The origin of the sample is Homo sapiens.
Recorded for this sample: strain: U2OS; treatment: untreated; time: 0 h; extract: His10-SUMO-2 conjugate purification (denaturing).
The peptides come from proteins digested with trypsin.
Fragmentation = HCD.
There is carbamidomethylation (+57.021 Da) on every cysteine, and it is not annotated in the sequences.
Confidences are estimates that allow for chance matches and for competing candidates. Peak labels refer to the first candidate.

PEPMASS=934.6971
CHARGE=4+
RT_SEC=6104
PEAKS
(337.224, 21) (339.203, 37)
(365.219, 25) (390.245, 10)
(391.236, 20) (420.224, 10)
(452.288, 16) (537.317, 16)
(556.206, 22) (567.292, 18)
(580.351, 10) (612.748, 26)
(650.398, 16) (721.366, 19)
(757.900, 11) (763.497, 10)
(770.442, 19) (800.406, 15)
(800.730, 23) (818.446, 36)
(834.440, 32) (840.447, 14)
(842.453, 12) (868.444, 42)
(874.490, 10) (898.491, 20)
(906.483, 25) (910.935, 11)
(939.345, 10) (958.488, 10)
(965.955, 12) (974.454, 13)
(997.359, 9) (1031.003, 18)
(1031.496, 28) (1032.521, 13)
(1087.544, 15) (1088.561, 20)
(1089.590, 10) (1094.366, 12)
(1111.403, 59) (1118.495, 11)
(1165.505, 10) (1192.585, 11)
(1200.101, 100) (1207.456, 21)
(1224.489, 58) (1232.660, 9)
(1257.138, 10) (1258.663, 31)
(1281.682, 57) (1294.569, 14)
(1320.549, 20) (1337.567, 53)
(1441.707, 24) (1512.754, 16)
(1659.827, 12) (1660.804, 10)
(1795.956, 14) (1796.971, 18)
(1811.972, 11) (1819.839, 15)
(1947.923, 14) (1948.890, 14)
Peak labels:
ion	m/z
y19²⁺	1200.101
b10	1111.403
b11	1224.489
y10	1281.682
b12	1337.567
internal-LPQ	339.203
y16²⁺+i	1031.496
b11²⁺	612.748
y11	1441.707
b10²⁺	556.206
b11-NH3	1207.456
b12-NH3	1320.549
y11²⁺	721.366
y16²⁺	1031.003
internal-LLPQ	452.288
y4	537.317
y12	1512.754
y5	650.398
y19³⁺	800.406
y14	1819.839
y17²⁺	1087.544
y15	1947.923
y15²⁺	974.454
y13	1659.827
y15-NH3²⁺	965.955
b10-NH3	1094.366
y6	763.497
internal-PQIIQ	580.351
y3	390.245
b9	997.359
ID: (carb)-EATDDGHNNNLLPQIIQCFACPNCFLLFSRK, probability 0.99
Molecular formula: C161H247N47O50S3; Monoisotopic mass: 3734.7392 Da; Share of listed intensity explained: 57%; From protein: E3 SUMO-protein ligase ZNF451 (ZNF451, Q9Y4E5); Protein positions: 235-265; Observed mass: 3734.759 Da; Stretches of unproven order: E1-N9, P13-Q14, P22-F25, S29-K31